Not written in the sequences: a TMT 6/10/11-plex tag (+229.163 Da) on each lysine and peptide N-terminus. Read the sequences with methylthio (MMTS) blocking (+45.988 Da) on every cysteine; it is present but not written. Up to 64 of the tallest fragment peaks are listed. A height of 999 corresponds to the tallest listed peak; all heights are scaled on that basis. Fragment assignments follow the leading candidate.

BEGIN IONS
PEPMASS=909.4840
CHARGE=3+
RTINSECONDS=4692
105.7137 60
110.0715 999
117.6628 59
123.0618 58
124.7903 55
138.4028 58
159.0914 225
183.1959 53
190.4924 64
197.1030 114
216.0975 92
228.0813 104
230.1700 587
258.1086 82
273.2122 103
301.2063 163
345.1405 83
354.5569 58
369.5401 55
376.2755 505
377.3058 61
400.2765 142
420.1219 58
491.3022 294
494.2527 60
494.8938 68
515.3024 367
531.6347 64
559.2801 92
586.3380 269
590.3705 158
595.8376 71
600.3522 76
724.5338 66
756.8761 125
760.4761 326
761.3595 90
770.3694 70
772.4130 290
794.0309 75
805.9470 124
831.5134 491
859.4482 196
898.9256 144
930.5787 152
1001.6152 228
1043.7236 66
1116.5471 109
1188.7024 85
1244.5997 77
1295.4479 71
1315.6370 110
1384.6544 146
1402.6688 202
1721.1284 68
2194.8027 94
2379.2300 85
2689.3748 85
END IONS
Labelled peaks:
- 376.2755: y1
- 491.3022: y2
- 590.3705: y3
- 760.4761: y5
- 831.5134: y6
- 930.5787: y7
- 1001.6152: y8
- 805.9470: y14^2
- 301.2063: b1
- 400.2765: b2
- 515.3024: b3
- 586.3380: b4
- 772.4130: b5
- 859.4482: b6
- 1116.5471: b8
- 1244.5997: b10
- 1315.6370: b11
- 1402.6688: b12
- 770.3694: b13^2
- 898.9256: b15^2
- 1384.6544: b12-18
- 761.3595: b13-18^2
- 273.2122: a1
- 216.0975: internal SQ
- 258.1086: internal QE
- 345.1405: internal SQE
- 494.2527: internal HWAV
- 110.0715: Imm-H
- 159.0914: Imm-W
- 230.1700: intact tag
Peptide: AVDAWSQEAGASHWAVAGLVDK (prob. 0.99)
Modifications: only the fixed ones
Molecular formula: C117[13C]8H190N30[15N]2O36
Theoretical neutral mass: 2725.4230 Da
Error: +2.6 ppm
Explained intensity: 77%
Bond coverage: 18 of 21
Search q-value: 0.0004
Order not fixed by the main ion series: Q7-E8, A9-G10, G18-L19

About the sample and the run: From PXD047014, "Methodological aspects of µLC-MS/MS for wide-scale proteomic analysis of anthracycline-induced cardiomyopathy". The biological source of the sample is Oryctolagus cuniculus. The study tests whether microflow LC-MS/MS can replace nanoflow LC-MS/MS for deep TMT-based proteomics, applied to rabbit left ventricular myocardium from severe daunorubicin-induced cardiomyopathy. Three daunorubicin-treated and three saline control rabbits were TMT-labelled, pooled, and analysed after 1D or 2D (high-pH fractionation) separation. LV myocardium lysed in SDC/urea, TCEP/MMTS, acetone precipitation, Lys-C/trypsin digestion, TMT 10-plex labelling and pooling, high-pH reversed-phase fractionation, microflow (HALO C18, 1 mm) or nanoflow LC on Q Exactive Plus, positive mode MS2. Sample details: strain: New Zealand White; material: left ventricular myocardium; tmt channels: daunorubicin-treated and saline control, 3 animals each. Cleaved with trypsin. These are HCD spectra.